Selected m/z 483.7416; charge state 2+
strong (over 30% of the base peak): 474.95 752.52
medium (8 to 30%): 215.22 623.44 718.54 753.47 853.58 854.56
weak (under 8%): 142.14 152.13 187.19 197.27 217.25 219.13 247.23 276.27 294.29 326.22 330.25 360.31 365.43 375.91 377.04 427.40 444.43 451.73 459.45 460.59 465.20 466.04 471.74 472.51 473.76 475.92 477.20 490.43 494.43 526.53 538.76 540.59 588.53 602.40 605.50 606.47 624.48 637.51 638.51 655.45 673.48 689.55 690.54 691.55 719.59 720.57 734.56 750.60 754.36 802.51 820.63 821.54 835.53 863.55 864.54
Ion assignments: 494.43 y4; 623.44 y5; 752.52 y6; 853.58 y7; 427.40 y7++; 215.22 b2; 673.48 b6; 276.27 y2-H2O; 605.50 y5-H2O; 734.56 y6-H2O; 326.22 b3-H2O; 187.19 a2; 474.95 p-H2O++; 624.48 y5 13C; 753.47 y6 13C; 854.56 y7 13C
Best candidate: LTEEEAFK
Match confidence: very high, 99%
PTMs: none
Calculated mass: 965.4706 Da
Matched intensity: 71%
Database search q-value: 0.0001
Order not shown by the fragments: E5-A6, F7-K8

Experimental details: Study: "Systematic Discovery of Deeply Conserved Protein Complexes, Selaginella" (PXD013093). The sample is from Selaginella moellendorffii. Conditions of this sample: run type: fraction series; material: green tissue; extract: native protein extract, size exclusion chromatography; fraction: SEC fraction 26. The peptides come from proteins digested with trypsin. Measurements were performed with Orbitrap Fusion Lumos as the instrument. Fragment m/z values are accurate only to about 0.5.